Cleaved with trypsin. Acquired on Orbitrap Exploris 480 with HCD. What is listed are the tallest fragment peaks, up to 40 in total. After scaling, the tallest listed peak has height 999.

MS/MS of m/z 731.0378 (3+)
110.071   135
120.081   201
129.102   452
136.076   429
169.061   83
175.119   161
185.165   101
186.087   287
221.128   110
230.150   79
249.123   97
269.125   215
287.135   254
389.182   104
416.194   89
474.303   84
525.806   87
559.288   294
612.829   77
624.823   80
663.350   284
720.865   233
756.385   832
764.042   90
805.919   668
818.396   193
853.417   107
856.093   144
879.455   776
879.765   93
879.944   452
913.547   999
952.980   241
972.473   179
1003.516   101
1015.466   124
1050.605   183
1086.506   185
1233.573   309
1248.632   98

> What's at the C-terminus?
Arginine, R.

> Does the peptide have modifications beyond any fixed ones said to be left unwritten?
Yes; propionamide on C10.

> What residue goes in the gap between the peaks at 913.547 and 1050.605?
They sit 137.058 apart, and that matches histidine (H) (residue mass 137.059).

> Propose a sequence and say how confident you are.
ANTFFVADTC[+71.0371]HPQTISVIR
Match confidence: highly likely

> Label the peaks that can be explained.
110.07 → imm H
120.08 → imm F
169.06 → b2-NH3+
175.12 → y1+
186.09 → b2+
221.13 → TF-CO internal
249.12 → TF internal
269.13 → b3-H2O+
287.14 → b3+
416.19 → b4-H2O+
474.30 → y4+
525.81 → y9++
612.83 → y10++
663.35 → y11++
720.87 → y12++
756.39 → y13++
805.92 → y14++
879.46 → y15++
913.55 → y8+
952.98 → y16++
1003.52 → y17++
1050.61 → y9+

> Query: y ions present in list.
y1, y4, y8, y9, y10, y11, y12, y13, y14, y15, y16 and y17.

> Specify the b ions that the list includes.
b2 and b3.

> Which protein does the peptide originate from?
Glycine dehydrogenase (decarboxylating) (gcvP, B2UNH4), residues 161 to 179.

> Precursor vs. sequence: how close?
+1.1 ppm, based on a calculated m/z of 731.0370.